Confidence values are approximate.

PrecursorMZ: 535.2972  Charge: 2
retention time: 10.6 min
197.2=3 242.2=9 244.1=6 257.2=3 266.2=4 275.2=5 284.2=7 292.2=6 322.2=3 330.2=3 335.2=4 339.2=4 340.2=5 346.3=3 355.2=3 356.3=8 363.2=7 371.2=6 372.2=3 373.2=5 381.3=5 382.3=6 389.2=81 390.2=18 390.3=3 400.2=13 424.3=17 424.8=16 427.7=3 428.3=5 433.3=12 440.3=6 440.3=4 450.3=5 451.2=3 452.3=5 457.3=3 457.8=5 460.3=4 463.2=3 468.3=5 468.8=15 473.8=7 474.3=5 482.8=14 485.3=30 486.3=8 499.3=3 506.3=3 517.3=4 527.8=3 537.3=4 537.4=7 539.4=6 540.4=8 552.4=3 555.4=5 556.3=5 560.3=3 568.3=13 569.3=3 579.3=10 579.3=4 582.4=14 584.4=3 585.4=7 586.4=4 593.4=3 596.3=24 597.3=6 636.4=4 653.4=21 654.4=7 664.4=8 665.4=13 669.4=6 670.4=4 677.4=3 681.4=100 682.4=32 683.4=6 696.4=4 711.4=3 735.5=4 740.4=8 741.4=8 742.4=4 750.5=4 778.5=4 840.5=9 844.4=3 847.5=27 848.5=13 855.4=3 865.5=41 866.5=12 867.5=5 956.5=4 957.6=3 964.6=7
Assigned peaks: 292.2 is y3 +SVS | 389.2 is y4 +P | 585.4 is y6 +PV | 956.5 is y9 +KNE | 242.2 is b2 +IK | 356.3 is b3 +N | 485.3 is b4 +E | 582.4 is b5 +P | 681.4 is b6 +V | 778.5 is b7 +P | 865.5 is b8 +S | 433.3 is b8++ | 964.6 is b9 +V | 482.8 is b9++ | 371.2 is y4-H2O | 696.4 is y7-H2O | 339.2 is b3-NH3 | 468.3 is b4-NH3 | 664.4 is b6-NH3 | 847.5 is b8-H2O | 457.3 is a4 | 653.4 is a6 | 390.2 is y4 isotope | 486.3 is b4 isotope | 682.4 is b6 isotope | 866.5 is b8 isotope
Match: IKNEPVPSVS - near certain
Molecular formula: C47H80N12O16
Mass error: -1.6 ppm
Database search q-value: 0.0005
Source protein: 1-acyl-sn-glycerol-3-phosphate acyltransferase (SLC1, P33333)
Specificity: one end was not made by the enzyme
Residues the ladder does not order: none

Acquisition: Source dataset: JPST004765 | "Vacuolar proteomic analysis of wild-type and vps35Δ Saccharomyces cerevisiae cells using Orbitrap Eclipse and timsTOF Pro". Sampled organism(s): Saccharomyces cerevisiae. Sample details: strain: BY4741; material: isolated vacuoles; genotype: vps35 deletion; time: stationary phase. The digestion used trypsin. Fragment masses are of low resolution, good to about 0.5 m/z.